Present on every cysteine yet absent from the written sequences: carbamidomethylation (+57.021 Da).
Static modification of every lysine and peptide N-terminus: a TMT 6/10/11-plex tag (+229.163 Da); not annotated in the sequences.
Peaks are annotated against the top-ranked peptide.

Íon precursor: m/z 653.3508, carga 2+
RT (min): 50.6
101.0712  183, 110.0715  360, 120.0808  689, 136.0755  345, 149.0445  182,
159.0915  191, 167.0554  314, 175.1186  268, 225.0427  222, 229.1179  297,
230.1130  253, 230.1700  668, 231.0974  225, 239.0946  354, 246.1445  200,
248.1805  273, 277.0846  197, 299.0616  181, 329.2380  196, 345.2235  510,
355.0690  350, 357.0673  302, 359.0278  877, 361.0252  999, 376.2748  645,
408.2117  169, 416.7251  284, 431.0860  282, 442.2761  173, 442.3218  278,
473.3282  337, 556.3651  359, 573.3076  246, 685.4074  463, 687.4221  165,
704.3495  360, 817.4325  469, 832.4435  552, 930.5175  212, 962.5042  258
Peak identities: y2 +NI 246.1445 | b1 +V 329.2380 | b2 +L 442.3218 | b3 +N 556.3651 | b4 +E 685.4074 | b5 +M(+15.99) 832.4435 | y2-NH3 229.1179 | whole tag 230.1700
Call: VLNEM(+15.99)LDNI [very strong]
Mods: oxidation on M5; Formula: C53[13C]4H97N12[15N]O19S; Mass error: +1.6 ppm; Intensity explained: 22%; Bonds covered: 6 of 8; Neutral mass: 1304.687 Da; Order taken from the database: L6-D7, N8-I9

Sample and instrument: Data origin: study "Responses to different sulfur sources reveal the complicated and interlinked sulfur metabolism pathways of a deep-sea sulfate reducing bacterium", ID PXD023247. The sample originates from Oceanidesulfovibrio marinus. The sample: run type: fraction series; strain: CS1; material: cells. Cleavage enzyme: trypsin. Peptides were fragmented with HCD and the spectra were recorded on Q Exactive Plus.